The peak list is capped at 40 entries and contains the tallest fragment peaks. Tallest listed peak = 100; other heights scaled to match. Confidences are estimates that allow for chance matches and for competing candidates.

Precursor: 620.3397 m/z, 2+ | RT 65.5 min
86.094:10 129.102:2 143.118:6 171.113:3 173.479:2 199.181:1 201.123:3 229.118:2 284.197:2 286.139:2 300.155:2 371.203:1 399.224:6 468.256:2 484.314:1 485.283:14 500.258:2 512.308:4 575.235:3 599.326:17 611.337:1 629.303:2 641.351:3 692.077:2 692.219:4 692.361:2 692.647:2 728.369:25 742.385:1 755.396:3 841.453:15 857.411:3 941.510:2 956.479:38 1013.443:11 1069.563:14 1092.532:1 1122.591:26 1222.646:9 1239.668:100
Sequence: GLIDIENPNRV [secure, 99%]
Modified residues: none; Formula: C53H90N16O18; Monoisotopic mass: 1238.6619 Da; Share of listed intensity explained: 82%; Backbone bonds with an ion: 7 of 10; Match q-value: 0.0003; Protein: 28 kDa heat- and acid-stable phosphoprotein (PDAP1, Q13442); Location: 79-89; Taxon: Homo sapiens; Neutral mass: 1238.665 Da; Order taken from the database: G1-L2, P8-R10
Annotation: 485.28 y4, 599.33 y5, 728.37 y6, 841.45 y7, 956.48 y8, 1069.56 y9, 171.11 b2, 284.20 b3, 399.22 b4, 512.31 b5, 641.35 b6, 755.40 b7, 1122.59 b10, 371.20 y3-NH3, 468.26 y4-NH3, 143.12 a2, 484.31 a5, 611.34 p-H2O++, 1239.67 p, 201.12 ID-CO internal, 229.12 ID internal

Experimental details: Organism of origin: Homo sapiens. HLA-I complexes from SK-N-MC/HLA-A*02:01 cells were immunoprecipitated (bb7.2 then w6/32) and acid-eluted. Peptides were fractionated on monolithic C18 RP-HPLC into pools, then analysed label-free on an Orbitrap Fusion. Conditions of this sample: run type: fraction series; strain: SK-N-MC expressing HLA-A*02:01; material: cells; health: Ewing sarcoma; treatment: untreated; extract: HLA class I peptides (bb7.2 immunoprecipitation); fraction: 1. Undigested sample; no protease applied. Spectrometer: Orbitrap Fusion.